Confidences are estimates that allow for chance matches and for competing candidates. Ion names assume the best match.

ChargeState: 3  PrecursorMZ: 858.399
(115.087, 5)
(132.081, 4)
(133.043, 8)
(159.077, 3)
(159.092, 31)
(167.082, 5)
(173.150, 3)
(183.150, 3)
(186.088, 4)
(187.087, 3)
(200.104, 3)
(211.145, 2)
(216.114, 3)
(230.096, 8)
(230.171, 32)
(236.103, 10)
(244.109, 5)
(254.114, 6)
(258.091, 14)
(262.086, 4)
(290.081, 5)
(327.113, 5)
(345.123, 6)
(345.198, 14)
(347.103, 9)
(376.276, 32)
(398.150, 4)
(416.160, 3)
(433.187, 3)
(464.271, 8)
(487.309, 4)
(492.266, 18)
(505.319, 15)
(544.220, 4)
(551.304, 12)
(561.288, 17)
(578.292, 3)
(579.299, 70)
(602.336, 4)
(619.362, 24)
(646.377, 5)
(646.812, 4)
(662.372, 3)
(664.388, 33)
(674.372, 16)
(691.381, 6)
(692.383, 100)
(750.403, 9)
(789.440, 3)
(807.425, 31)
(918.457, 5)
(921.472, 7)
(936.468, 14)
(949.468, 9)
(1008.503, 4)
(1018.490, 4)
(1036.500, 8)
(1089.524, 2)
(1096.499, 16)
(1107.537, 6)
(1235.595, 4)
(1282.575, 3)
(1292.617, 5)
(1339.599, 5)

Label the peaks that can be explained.
376.276,y1
505.319,y2
619.362,y3
750.403,y4
807.425,y5
936.468,y6
1096.499,y7
1282.575,y8
1339.599,y9
487.309,y2-H2O
602.336,y3-NH3
918.457,y6-H2O
561.288,b3-NH3
674.372,b4-NH3
1018.490,b7-NH3
1089.524,b8-NH3
327.113,int. PC[Carbamidomethyl]S-H2O
345.123,int. PC[Carbamidomethyl]S
347.103,int. C[Carbamidomethyl]EG
416.160,int. PC[Carbamidomethyl]SA
544.220,int. PC[Carbamidomethyl]SAQ
133.043,immonium C(cam)
159.092,immonium W
230.171,cleaved tag

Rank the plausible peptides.
[TMT6plex]-NFSLPC[Carbamidomethyl]SAQGWC[Carbamidomethyl]EGMNEK[TMT6plex], probable, 90%

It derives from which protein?
Extracellular tyrosine-protein kinase PKDCC (Pkdcc, Q5RJI4), residues 320 to 337.

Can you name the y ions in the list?
y1, y2, y3, y4, y5, y6, y7, y8 and y9.

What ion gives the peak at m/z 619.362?
m/z 619.362: y3, the last 3 residues (NEK), charge 1+.